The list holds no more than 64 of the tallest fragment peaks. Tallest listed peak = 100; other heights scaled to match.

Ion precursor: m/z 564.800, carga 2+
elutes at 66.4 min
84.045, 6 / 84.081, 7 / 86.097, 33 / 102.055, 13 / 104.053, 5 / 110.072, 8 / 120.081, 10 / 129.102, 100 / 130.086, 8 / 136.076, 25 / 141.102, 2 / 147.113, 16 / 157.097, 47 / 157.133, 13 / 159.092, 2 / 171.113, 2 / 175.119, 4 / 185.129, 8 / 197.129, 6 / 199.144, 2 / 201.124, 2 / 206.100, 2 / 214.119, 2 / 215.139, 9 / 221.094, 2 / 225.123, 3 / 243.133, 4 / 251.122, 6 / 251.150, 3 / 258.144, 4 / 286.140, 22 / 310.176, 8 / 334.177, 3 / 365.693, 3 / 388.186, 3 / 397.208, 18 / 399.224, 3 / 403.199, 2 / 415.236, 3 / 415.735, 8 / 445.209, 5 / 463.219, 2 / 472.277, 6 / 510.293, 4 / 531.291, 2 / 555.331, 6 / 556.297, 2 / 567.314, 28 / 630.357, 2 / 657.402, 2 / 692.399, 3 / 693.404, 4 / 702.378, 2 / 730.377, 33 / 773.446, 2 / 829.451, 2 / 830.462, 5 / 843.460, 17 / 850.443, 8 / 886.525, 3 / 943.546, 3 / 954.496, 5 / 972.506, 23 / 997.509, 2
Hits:
1) GVELYGLSYK	moderate, 65%
2) GVEIYGLSYK	very weak, 35%
Mass alone cannot separate the I and L versions.
Matched peaks for the leading candidate:
imm E-H2O 84.045
imm K-NH3 84.081
imm L/I 86.097
imm E 102.055
a2 129.102
y1-NH3 130.086
imm Y 136.076
y1 147.113
b2 157.097
int GL 171.113
int LS 201.124
int EL-CO 215.139
int YG 221.094
int EL-H2O 225.123
int EL 243.133
a3 258.144
b3 286.140
y2 310.176
int LYG 334.177
y6++ 365.693
y3 397.208
b4 399.224
int ELYG 463.219
y4 510.293
y5 567.314
y6 730.377
y7 843.460
y8-H2O 954.496
y8 972.506

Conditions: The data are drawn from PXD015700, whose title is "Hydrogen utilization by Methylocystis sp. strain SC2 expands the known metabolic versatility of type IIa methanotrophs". The sample originates from Methylocystis hydrogenophila. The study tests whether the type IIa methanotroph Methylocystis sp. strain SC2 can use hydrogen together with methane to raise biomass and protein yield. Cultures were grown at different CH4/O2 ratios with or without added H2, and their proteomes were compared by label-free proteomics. The proteins were cleaved with trypsin. Instrument of acquisition: Q Exactive.